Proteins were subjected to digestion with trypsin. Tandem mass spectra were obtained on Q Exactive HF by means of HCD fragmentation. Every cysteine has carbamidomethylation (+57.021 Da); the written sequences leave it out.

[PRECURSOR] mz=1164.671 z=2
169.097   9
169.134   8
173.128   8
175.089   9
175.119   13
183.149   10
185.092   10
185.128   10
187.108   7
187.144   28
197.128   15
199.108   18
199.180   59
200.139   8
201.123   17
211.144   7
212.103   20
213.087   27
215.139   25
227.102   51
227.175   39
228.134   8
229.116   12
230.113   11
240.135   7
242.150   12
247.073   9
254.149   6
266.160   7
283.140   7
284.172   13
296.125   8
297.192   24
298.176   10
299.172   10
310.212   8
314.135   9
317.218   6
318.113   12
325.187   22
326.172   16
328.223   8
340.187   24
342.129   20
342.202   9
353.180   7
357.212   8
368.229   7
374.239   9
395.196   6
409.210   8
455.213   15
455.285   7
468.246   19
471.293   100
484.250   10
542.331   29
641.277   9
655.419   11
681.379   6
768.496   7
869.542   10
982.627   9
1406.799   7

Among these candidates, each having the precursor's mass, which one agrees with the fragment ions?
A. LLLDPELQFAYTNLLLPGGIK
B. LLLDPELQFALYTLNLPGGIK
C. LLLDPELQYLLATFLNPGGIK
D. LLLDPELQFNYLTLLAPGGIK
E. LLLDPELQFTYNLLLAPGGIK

The answer is D. Matched b and y ions by option: 7 for A, 7 for B, 7 for C, 12 for D and 10 for E.

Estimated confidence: 0.99
Assigned peaks: 317.218 y3, 374.239 y4, 471.293 y5, 542.331 y6, 655.419 y7, 768.496 y8, 869.542 y9, 982.627 y10, 1406.799 y13, 227.175 b2, 455.285 b4, 681.379 b6, 357.212 y4-NH3, 199.180 a2, 212.103 int PGG, 228.134 int GGI, 283.140 int APGG, 310.212 int LTL-H2O, 325.187 int PGGI, 326.172 int LDP, 328.223 int LTL, 340.187 int PEL, 342.129 int DPE, 342.202 int LLD, 455.213 int LDPE, 468.246 int PELQ